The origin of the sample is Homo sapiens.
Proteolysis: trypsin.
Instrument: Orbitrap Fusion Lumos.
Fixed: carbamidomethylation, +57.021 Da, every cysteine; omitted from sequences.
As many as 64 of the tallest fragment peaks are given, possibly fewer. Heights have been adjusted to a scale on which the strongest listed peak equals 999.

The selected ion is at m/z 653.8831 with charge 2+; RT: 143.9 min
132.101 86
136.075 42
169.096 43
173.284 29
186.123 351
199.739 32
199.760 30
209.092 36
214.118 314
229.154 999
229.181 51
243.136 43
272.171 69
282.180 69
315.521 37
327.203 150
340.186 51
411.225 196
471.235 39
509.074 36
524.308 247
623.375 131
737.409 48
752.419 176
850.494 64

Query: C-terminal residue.
L/I = leucine or isoleucine.

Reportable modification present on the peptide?
None.

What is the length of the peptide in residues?
It contains 12 residues.

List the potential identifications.
NVIPALELVEPI 0.99

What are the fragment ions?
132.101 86 y1
136.075 42 n/a
169.096 43 internal PA
173.284 29 n/a
186.123 351 a2
199.739 32 n/a
199.760 30 n/a
209.092 36 n/a
214.118 314 b2
229.154 999 y2
229.181 51 n/a
243.136 43 n/a
272.171 69 n/a
282.180 69 internal IPA
315.521 37 n/a
327.203 150 b3
340.186 51 y3-H2O
411.225 196 internal PALE
471.235 39 n/a
509.074 36 n/a
524.308 247 internal PALEL
623.375 131 internal PALELV
737.409 48 b7
752.419 176 n/a
850.494 64 b8

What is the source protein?
Prosaposin (PSAP, P07602), residues 291 to 302.